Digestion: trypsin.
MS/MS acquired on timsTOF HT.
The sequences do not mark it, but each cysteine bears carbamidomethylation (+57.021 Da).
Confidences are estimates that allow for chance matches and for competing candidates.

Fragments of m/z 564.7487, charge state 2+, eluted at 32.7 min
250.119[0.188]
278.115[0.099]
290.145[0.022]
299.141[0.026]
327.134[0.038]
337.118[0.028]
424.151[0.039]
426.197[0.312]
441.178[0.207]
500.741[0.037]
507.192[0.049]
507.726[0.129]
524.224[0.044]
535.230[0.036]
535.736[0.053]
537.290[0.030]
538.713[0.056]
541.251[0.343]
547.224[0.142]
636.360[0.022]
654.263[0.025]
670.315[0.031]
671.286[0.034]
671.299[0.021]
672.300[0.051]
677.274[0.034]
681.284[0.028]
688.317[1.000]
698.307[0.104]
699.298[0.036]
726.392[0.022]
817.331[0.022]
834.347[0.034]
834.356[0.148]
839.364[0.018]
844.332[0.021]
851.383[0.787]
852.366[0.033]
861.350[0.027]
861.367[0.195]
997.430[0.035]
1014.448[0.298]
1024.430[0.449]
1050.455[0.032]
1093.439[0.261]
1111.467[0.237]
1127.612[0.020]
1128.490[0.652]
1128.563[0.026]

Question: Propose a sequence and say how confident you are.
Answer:
  NYYFNHDR | almost certain

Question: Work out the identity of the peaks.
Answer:
688.317  y5
851.383  y6
1128.490  prec
541.251  y4
426.197  y6^2
1014.448  y7
441.178  b3
250.119  a2
834.356  y6-17
507.726  y7^2
278.115  b2
524.224  y4-17
424.151  b3-17
327.134  int(YY)
997.430  y7-17
671.286  y5-17
670.315  y5-18
299.141  int(YY-28)
290.145  y2

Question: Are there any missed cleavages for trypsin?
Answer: No missed sites.